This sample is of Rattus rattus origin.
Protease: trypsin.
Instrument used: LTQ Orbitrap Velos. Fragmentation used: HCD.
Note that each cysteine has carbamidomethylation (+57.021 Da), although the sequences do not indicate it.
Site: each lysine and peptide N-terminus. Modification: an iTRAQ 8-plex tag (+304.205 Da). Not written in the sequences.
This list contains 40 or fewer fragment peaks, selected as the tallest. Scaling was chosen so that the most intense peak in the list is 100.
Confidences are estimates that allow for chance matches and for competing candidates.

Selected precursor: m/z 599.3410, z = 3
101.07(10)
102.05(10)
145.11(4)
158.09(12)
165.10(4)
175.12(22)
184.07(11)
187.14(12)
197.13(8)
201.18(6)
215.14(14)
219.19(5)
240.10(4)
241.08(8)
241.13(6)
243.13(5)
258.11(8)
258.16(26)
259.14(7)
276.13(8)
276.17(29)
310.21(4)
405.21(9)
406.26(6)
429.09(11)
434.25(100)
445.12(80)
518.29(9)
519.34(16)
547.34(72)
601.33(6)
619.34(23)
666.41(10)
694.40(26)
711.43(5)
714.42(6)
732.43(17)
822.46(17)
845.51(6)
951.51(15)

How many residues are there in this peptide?
12 residues long.

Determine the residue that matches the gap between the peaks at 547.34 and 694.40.
They sit 147.06 apart, and that matches phenylalanine (F) (residue mass 147.07).

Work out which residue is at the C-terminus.
Arginine, symbol R.

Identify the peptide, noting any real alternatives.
{"ELFQELLTLETR": "99%"}

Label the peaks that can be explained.
m/z 434.25: b1
m/z 547.34: b2
m/z 276.17: y2
m/z 694.40: b3
m/z 258.16: y2-H2O
m/z 619.34: y5
m/z 175.12: y1
m/z 732.43: y6
m/z 822.46: b4
m/z 519.34: a2
m/z 951.51: b5
m/z 215.14: int(LT)
m/z 187.14: int(LT-CO)
m/z 158.09: y1-NH3
m/z 666.41: a3
m/z 101.07: Q immonium
m/z 102.05: E immonium
m/z 518.29: y4
m/z 405.21: y3
m/z 258.11: int(QE)
m/z 276.13: int(FQ)
m/z 197.13: int(LT-H2O)
m/z 259.14: y2-NH3
m/z 845.51: y7
m/z 714.42: y6-H2O
m/z 406.26: a1
m/z 601.33: y5-H2O
m/z 243.13: int(EL)
m/z 240.10: int(QE-H2O)

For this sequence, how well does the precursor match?
Error -1.3 ppm vs. calculated m/z 599.3417.